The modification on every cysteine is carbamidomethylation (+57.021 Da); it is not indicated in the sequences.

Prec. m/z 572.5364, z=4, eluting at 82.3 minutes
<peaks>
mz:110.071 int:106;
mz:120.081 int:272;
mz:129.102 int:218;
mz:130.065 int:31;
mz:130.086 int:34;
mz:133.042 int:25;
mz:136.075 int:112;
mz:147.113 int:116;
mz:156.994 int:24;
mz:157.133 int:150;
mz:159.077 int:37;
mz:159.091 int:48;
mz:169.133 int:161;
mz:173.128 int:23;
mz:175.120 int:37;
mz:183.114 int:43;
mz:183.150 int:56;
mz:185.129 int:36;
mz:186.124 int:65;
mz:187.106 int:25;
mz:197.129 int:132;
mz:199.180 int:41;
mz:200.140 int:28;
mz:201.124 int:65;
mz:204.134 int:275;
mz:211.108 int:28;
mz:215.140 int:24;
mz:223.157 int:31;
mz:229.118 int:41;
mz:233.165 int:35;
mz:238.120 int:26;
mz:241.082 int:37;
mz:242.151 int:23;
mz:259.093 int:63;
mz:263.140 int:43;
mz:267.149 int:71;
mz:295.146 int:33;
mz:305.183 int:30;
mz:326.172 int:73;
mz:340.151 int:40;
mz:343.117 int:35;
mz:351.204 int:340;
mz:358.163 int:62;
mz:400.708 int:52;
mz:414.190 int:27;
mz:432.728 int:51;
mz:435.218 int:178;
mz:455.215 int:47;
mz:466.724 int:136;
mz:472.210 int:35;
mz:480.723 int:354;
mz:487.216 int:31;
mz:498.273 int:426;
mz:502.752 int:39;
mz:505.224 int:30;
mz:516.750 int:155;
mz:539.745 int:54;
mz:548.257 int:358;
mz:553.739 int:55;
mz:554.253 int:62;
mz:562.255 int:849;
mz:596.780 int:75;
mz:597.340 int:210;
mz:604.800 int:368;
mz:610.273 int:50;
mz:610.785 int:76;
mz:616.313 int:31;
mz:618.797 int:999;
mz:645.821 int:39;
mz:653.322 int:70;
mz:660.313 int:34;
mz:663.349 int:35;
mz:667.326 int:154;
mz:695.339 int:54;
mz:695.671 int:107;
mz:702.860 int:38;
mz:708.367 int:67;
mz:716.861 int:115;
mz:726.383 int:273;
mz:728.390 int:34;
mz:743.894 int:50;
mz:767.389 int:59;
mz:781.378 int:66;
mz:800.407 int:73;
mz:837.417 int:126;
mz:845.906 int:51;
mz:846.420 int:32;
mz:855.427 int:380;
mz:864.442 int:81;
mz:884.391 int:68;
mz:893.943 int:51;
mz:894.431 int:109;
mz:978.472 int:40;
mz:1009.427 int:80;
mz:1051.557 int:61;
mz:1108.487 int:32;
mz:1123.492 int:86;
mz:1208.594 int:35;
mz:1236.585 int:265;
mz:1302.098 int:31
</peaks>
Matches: {"KVSNAYHCYLPVEEVFFGK": 0.99}
Mods: only the fixed ones
Theoretical neutral mass: 2286.1143 Da
Mass error: +0.9 ppm
Intensity explained: 70%
Bond coverage: 14 of 18
Observed mass: 2286.116 Da
Residues whose order the peaks leave open: K1-A5
Peak annotations:
imm H	110.07
imm F	120.08
y1-H2O	129.10
y1-NH3	130.09
imm C(cam)	133.04
imm Y	136.08
y1	147.11
internal-PV-CO	169.13
y2-H2O	186.12
y2-NH3	187.11
internal-PV	197.13
internal-VE-CO	201.12
y2	204.13
internal-VE-H2O	211.11
internal-VE	229.12
internal-EE-H2O	241.08
internal-EE	259.09
internal-FF-CO	267.15
internal-FF	295.15
internal-PVE	326.17
internal-VEE-H2O	340.15
y3	351.20
internal-VEE	358.16
b7++	400.71
internal-PVEE	455.22
b8-NH3++	472.21
b8++	480.72
y4	498.27
b9-NH3++	553.74
b9++	562.26
y5	597.34
b10++	618.80
b6	663.35
b11++	667.33
b17+++	695.34
b17+++ isotope	695.67
y6-H2O	708.37
b12++	716.86
y6	726.38
b13++	781.38
b7	800.41
y7-H2O	837.42
b14++	845.91
y7	855.43
y14++	894.43
y9	1051.56
b9	1123.49
a10	1208.59
b10	1236.59

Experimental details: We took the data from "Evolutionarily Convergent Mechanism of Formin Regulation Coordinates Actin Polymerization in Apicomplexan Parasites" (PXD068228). The analysed material came from Toxoplasma gondii ME49. Sample details: strain: ME49; extract: in-gel tryptic digest. Protease used: trypsin. Spectra from Orbitrap Eclipse.